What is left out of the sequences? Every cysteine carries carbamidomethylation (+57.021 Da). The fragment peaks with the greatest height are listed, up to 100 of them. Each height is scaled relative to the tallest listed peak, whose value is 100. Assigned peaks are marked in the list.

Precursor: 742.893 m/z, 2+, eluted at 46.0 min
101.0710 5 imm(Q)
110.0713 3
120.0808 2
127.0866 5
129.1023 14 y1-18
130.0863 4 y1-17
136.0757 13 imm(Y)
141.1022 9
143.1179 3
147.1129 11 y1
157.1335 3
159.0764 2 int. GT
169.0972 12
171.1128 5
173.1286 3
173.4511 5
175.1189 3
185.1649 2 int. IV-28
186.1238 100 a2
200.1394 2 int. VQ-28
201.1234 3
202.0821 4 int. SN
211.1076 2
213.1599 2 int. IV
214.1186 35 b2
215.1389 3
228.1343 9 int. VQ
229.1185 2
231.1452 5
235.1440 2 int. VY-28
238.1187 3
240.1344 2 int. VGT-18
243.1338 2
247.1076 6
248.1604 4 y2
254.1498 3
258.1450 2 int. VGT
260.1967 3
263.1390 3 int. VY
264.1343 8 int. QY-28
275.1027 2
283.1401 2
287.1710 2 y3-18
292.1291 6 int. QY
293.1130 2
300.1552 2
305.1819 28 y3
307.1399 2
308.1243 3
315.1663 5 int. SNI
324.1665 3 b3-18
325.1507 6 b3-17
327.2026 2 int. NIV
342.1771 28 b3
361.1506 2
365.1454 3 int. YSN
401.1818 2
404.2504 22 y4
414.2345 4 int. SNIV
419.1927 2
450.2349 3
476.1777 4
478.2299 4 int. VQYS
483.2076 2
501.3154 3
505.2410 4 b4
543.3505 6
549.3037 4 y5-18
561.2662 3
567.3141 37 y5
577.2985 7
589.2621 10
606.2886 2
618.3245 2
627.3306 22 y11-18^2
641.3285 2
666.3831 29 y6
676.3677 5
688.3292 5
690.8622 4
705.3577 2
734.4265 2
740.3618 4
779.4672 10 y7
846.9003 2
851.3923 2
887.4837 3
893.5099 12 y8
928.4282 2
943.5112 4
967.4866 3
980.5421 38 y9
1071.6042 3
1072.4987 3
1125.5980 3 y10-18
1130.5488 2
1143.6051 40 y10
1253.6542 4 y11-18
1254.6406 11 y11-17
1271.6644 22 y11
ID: NVQYSNIVYVGTK
How sure: confident, 99%
Theoretical neutral mass: 1483.7671 Da
Intensity explained: 75%
Source protein: Methylaspartate mutase (SMUL_1979, A0AA86AMY2)
Organism: Sulfurospirillum multivorans
Order taken from the database: N1-V2

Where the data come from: The study covers Sulfurospirillum multivorans and Sulfurospirillum cavolei NBRC 109482. Experimental condition: material: cells; extract: crude extract, short SDS gel cleanup. Digest: trypsin. The spectra come from Orbitrap Fusion, and fragmentation was by HCD.